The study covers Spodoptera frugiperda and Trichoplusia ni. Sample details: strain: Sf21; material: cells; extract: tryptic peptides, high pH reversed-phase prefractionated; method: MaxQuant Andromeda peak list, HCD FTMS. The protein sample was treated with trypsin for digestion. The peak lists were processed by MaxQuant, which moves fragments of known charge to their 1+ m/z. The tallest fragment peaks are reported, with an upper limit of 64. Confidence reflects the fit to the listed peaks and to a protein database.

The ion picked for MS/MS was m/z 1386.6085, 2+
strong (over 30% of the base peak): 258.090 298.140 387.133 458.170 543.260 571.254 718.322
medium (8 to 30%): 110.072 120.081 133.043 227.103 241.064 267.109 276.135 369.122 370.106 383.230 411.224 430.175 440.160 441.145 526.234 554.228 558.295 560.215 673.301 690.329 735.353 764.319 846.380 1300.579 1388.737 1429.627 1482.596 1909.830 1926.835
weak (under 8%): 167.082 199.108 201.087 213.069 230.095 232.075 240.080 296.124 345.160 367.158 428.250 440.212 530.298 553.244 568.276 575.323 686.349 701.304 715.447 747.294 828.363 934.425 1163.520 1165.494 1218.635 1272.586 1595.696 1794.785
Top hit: C[+57.0215]PEALFQPSFLGMEAC[+57.0215]GIHETTYN
Confidence in the match: high
Chemical formula: C121H178N30O39S3; Share of listed intensity explained: 74%; Bonds covered: 12 of 23; Residues whose order the peaks leave open: C1-P2, P8-F10, G12-E14, A15-C16, G17-I18, H19-T22, Y23-N24
Ion assignments: 110.072 -> Imm-H | 120.081 -> Imm-F | 133.043 -> a1 | 199.108 -> PE-CO internal | 201.087 -> EA internal | 227.103 -> PE internal | 230.095 -> a2 | 232.075 -> AC[+57.0215] internal | 240.080 -> b2-H2O | 258.090 -> b2 | 267.109 -> HE internal | 276.135 -> FQ internal | 296.124 -> y2 | 298.140 -> PEA internal | 369.122 -> b3-H2O | 387.133 -> b3 | 411.224 -> PEAL internal | 430.175 -> a4 | 440.160 -> b4-H2O | 458.170 -> b4 | 543.260 -> a5 | 553.244 -> b5-H2O | 558.295 -> PEALF internal | 571.254 -> b5 | 686.349 -> PEALFQ internal | 690.329 -> a6 | 718.322 -> b6 | 747.294 -> y6-NH3 | 764.319 -> y6 | 828.363 -> b7-H2O | 846.380 -> b7 | 934.425 -> y8 | 1165.494 -> y10 | 1482.596 -> y13 | 1595.696 -> y14 | 1926.835 -> y17